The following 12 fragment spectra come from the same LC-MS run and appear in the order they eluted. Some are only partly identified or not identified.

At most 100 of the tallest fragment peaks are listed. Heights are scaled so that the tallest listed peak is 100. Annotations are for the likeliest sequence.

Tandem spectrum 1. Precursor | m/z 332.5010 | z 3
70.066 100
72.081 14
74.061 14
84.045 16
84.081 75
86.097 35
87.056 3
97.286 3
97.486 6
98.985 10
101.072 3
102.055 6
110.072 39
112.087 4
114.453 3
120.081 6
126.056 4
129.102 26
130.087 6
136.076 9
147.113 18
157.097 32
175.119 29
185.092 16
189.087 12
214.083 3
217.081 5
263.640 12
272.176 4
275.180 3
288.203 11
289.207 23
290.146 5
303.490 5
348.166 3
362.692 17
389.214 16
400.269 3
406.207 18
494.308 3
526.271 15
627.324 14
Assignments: {"175.12": "y_1 +R", "290.15": "y_2 +D", "389.21": "y_3 +V", "526.27": "y_4 +H", "263.64": "y_4++", "627.32": "y_5 +T", "362.69": "y_6++ +P", "406.21": "y_7++ +S", "303.49": "y_8+++ +P", "185.09": "b_2 +SP", "157.10": "a_2", "70.07": "imm. P", "72.08": "imm. V", "74.06": "imm. T", "110.07": "imm. H", "112.09": "imm. R-NH3"}
Matches:
1. SPSPTHVDR | 99%
Calculated mass: 994.4832 Da; Backbone bonds with an ion: 8 of 8; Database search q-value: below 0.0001; Order not shown by the fragments: none

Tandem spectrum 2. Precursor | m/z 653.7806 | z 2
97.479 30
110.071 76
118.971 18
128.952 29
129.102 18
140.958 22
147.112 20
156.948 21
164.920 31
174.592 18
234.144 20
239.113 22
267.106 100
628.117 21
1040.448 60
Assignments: {"147.11": "y_1 +K", "234.14": "y_2 +S", "1040.45": "y_9", "267.11": "b_2 +HE", "129.10": "y_1-H2O", "239.11": "a_2", "110.07": "imm. H"}
Matches:
1. HEFASEDEQSK | 90%
Calculated mass: 1305.5473 Da; Backbone bonds with an ion: 3 of 10; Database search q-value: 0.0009; Order not shown by the fragments: H1-E2, F3-Q9

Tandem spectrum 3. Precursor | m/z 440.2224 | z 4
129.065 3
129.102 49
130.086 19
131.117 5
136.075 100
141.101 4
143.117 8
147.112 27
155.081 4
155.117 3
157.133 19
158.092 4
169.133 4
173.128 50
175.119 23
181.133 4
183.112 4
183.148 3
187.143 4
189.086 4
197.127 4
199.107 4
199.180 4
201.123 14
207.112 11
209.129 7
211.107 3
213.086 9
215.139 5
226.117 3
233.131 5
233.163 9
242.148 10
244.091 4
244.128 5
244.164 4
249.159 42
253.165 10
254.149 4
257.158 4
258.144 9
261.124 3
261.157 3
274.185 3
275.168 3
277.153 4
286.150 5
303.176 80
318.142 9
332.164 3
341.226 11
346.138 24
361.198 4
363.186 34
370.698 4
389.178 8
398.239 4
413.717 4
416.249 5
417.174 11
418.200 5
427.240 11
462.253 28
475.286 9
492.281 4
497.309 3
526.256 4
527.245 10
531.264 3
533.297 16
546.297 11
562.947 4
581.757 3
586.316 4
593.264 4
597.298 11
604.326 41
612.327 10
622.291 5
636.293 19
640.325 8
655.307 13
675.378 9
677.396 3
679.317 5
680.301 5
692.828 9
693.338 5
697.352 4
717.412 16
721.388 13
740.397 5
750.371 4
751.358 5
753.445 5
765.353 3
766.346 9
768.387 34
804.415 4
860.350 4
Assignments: {"175.12": "y_1 +R", "303.18": "y_2 +Q", "418.20": "y_3 +D", "622.29": "y_5 +GF", "581.76": "y_10++", "562.95": "y_15+++", "341.23": "b_3 +ALR", "597.30": "b_12++", "158.09": "y_1-NH3", "286.15": "y_2-NH3", "261.16": "b_5-H2O++", "675.38": "b_7-H2O", "157.13": "a_2"}
Matches:
1. ALRPTGPDRGDGFDQR | 99%
Calculated mass: 1756.8605 Da; Backbone bonds with an ion: 8 of 15; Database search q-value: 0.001; Order not shown by the fragments: L2-R3, P4-G6, P7-D11

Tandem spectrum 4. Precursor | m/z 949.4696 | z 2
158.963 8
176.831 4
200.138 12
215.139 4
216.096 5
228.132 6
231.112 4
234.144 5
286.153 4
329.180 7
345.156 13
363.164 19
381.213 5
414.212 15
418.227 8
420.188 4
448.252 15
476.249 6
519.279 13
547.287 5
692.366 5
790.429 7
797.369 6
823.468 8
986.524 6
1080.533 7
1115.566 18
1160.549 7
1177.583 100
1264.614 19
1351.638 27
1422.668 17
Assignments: {"234.14": "y_2 +SK", "381.21": "y_3 +F", "1080.53": "y_10", "1177.58": "y_11 +P", "1264.61": "y_12 +S", "1351.64": "y_13 +S", "1422.67": "y_14 +A", "363.16": "b_3 +FTN", "476.25": "b_4 +I", "547.29": "b_5 +A", "1160.55": "y_11-NH3", "231.11": "b_2-H2O", "345.16": "b_3-H2O", "448.25": "a_4", "200.14": "NI-CO internal", "216.10": "TN internal", "228.13": "NI internal", "329.18": "TNI internal"}
Matches:
1. FTNIASSPPSSSNNIFSK | 90%
Calculated mass: 1896.9218 Da; Backbone bonds with an ion: 8 of 17; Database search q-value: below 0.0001; Order not shown by the fragments: F1-N3, P9-I15, S17-K18

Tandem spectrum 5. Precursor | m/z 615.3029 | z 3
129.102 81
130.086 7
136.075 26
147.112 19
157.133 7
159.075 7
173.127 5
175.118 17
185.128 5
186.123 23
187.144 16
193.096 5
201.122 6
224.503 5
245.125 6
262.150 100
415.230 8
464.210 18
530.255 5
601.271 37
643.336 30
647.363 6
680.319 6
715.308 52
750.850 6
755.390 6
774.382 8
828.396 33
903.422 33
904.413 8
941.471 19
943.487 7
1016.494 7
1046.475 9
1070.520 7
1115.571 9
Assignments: {"175.12": "y_1 +R", "262.15": "y_2 +S", "464.21": "y_4 +SD", "601.27": "y_5 +H", "715.31": "y_6 +N", "828.40": "y_7 +L", "941.47": "y_8 +L", "1070.52": "y_9 +E", "750.85": "y_13++", "159.08": "b_2 +TG", "415.23": "b_5 +GKA", "530.26": "b_6 +D", "643.34": "b_7 +I", "774.38": "b_8 +M", "903.42": "b_9 +E", "1016.49": "b_10 +L", "245.13": "y_2-NH3", "186.12": "GK internal"}
Matches:
1. TGGKADIMELLNHSDSR | 99%
Calculated mass: 1842.8894 Da; Backbone bonds with an ion: 13 of 16; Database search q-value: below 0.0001; Order not shown by the fragments: T1-G2, G3-K4, S14-D15

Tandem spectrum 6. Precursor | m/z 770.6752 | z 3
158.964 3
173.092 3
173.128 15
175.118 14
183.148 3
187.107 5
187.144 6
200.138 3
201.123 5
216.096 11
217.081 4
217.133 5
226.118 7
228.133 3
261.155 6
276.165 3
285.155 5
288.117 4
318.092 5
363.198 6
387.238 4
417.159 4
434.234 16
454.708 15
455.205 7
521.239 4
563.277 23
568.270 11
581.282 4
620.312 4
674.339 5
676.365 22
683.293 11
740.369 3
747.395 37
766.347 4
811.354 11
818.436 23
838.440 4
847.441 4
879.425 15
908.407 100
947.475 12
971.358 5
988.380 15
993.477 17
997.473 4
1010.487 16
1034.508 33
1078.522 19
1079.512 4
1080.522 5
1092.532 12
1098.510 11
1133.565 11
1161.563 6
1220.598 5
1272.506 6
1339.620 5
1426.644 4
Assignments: {"175.12": "y_1 +R", "276.17": "y_2 +T", "568.27": "y_4 +EY", "683.29": "y_5 +D", "811.35": "y_6 +Q", "908.41": "y_7 +P", "454.71": "y_7++", "988.38": "b_9", "971.36": "b_9-NH3"}
Matches:
1. YGGYNTAM[Oxidation]NPFGIPQDEYTR | 90%
Calculated mass: 2309.0059 Da; Backbone bonds with an ion: 7 of 19; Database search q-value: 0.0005; Order not shown by the fragments: Y1-N9, P10-I13, E17-Y18

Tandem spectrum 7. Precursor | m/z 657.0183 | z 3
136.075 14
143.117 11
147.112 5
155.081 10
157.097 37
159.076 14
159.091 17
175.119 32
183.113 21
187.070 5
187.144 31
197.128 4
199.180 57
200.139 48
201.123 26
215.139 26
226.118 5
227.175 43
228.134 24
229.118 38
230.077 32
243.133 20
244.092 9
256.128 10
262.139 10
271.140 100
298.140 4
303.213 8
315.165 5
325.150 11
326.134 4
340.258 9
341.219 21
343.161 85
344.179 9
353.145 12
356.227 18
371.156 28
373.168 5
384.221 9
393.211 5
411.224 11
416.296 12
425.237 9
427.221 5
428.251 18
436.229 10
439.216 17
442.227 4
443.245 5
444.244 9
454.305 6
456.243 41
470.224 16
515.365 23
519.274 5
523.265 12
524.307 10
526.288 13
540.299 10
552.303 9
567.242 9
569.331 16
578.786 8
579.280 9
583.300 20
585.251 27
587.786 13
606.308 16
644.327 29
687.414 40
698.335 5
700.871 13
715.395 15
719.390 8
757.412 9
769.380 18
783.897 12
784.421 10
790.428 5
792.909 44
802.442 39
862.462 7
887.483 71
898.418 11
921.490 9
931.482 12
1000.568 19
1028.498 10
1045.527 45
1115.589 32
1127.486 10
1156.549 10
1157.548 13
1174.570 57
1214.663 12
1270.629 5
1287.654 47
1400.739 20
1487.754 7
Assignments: {"147.11": "y_1 +K", "262.14": "y_2 +D", "519.27": "y_4 +KE", "715.40": "y_6 +PV", "862.46": "y_7 +F", "921.49": "b_8", "373.17": "y_3-H2O", "143.12": "a_2", "136.08": "imm. Y", "159.09": "imm. W"}
Matches:
1. GILHYSLHWFPVKEDK | 80%

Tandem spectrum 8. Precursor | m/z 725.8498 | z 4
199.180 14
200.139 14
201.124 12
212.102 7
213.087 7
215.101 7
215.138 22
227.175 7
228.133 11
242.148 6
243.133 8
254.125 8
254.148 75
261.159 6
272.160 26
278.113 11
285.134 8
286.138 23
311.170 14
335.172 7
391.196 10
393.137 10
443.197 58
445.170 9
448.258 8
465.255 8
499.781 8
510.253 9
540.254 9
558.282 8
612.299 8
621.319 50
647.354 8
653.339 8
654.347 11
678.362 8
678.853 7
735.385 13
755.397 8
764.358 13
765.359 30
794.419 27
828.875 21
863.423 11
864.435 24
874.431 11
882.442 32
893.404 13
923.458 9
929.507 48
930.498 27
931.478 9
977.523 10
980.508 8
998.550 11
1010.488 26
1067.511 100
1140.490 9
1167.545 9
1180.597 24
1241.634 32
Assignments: {"929.51": "y_7", "465.26": "y_7++", "443.20": "b_4", "540.25": "b_5 +P", "653.34": "b_6 +I", "882.44": "b_8 +TQ", "510.25": "b_9++ +H", "612.30": "b_11++ +FG", "828.88": "b_15++", "893.40": "b_16++ +E", "558.28": "y_4-NH3", "254.13": "b_2-NH3", "864.44": "b_8-H2O"}
Matches:
1. NRGDPITQHFGFGNDEWPKEWLEK | 90%
Calculated mass: 2899.3678 Da; Backbone bonds with an ion: 9 of 23; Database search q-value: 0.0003; Order not shown by the fragments: N1-D4, T7-Q8, F10-G11, F12-D15, P18-K24

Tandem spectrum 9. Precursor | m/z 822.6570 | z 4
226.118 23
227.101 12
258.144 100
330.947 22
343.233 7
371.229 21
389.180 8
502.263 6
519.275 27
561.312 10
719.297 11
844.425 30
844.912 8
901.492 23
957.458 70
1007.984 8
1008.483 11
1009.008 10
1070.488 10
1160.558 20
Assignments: {"519.28": "y_5", "844.43": "y_8 +PID", "957.46": "y_17++", "1007.98": "y_18++ +T", "258.14": "b_3 +SVA", "371.23": "b_4 +L", "1160.56": "b_12", "343.23": "a_4", "226.12": "PQ internal", "227.10": "PE internal", "389.18": "PQY internal", "502.26": "LPQY internal", "1008.48": "y_18++ isotope"}
Matches:
1. SVALPQYGTGDALTPEWEGSIRDPIDATEAK | 60%

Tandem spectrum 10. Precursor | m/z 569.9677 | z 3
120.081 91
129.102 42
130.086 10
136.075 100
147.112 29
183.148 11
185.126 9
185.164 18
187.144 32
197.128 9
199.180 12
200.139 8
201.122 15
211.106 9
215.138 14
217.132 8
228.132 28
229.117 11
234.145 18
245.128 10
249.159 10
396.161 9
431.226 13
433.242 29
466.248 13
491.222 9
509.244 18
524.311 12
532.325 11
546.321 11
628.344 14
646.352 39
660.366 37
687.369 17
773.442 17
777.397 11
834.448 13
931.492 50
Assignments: {"147.11": "y_1 +K", "524.31": "y_4 +TYL", "687.37": "y_5 +Y", "834.45": "y_6 +F", "931.49": "y_7 +P", "466.25": "y_7++", "646.35": "b_6", "777.40": "b_7 +M", "129.10": "y_1-H2O", "130.09": "y_1-NH3", "628.34": "b_6-H2O", "217.13": "PF-CO internal", "245.13": "PF internal", "431.23": "PIGY internal", "120.08": "imm. F", "136.08": "imm. Y"}
Matches:
1. KSPIGYMPFYTYLK | 90%
Calculated mass: 1706.8742 Da; Backbone bonds with an ion: 6 of 13; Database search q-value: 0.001; Order not shown by the fragments: K1-Y6, T11-L13

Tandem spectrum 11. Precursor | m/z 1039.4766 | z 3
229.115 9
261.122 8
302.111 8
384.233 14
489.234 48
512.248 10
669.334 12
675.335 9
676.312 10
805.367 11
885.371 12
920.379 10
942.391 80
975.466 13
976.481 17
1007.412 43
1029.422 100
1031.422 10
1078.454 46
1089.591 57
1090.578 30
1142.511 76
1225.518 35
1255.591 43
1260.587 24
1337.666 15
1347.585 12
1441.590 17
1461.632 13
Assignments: {"512.25": "y_4", "885.37": "y_8", "942.39": "y_9 +G", "1029.42": "y_10 +S", "1142.51": "y_11 +L", "1255.59": "y_12 +I", "384.23": "b_3 +INR", "1260.59": "b_11", "302.11": "WD internal"}
Matches:
1. INRPAFSDETESNWDVILSGGSNDSMFK | 90%
Calculated mass: 3115.4193 Da; Backbone bonds with an ion: 8 of 27; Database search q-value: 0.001; Order not shown by the fragments: I1-R3, P4-E11, S12-V16, G21-D24, S25-K28

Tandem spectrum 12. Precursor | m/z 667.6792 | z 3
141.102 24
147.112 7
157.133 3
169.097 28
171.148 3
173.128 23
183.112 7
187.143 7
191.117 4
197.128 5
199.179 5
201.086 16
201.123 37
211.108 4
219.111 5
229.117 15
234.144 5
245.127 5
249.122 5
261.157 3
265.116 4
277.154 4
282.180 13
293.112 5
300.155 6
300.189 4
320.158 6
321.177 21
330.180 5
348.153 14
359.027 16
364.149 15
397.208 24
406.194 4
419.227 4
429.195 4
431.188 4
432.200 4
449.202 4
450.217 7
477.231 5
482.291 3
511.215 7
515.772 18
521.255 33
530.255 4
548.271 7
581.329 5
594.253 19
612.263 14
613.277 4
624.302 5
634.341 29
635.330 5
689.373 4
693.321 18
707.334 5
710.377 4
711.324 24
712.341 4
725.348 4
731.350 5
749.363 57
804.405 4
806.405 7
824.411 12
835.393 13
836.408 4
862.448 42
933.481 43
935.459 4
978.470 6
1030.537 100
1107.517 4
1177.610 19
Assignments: {"147.11": "y_1 +K", "234.14": "y_2 +S", "321.18": "y_3 +S", "450.22": "y_4 +E", "521.26": "y_5 +A", "634.34": "y_6 +L", "749.36": "y_7 +D", "862.45": "y_8 +L", "933.48": "y_9 +A", "1030.54": "y_10 +P", "515.77": "y_10++", "1177.61": "y_11 +F", "201.12": "b_2 +VT", "419.23": "b_4 +FA", "548.27": "b_5 +E", "824.41": "b_7 +YI", "731.35": "y_7-H2O", "183.11": "b_2-H2O", "330.18": "b_3-H2O", "530.26": "b_5-H2O", "693.32": "b_6-H2O", "806.41": "b_7-H2O", "173.13": "a_2", "141.10": "PA-CO internal", "169.10": "PA internal", "191.12": "FA-CO internal", "201.09": "AE internal", "219.11": "FA internal", "229.12": "LD internal", "245.13": "FP internal", "249.12": "TF internal", "261.16": "IF internal", "265.12": "EY-CO internal", "277.15": "YI internal", "282.18": "PAL internal", "293.11": "EY internal", "300.16": "ALD internal", "320.16": "TFA internal", "348.15": "FAE internal", "364.15": "AEY internal", "397.21": "PALD internal", "406.19": "EYI internal", "429.20": "DLAE internal", "449.20": "TFAE internal", "477.23": "AEYI internal", "511.22": "FAEY internal", "581.33": "PALDLA internal"}
Matches:
1. VTFAEYIFPALDLAESSK | 99%
Calculated mass: 2000.0143 Da; Backbone bonds with an ion: 14 of 17; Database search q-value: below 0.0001; Order not shown by the fragments: V1-T2, F3-A4, Y6-I7

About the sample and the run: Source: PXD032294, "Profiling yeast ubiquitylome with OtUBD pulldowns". The sample originates from Saccharomyces cerevisiae. Digestion of the proteins employed trypsin. The data come from Q Exactive.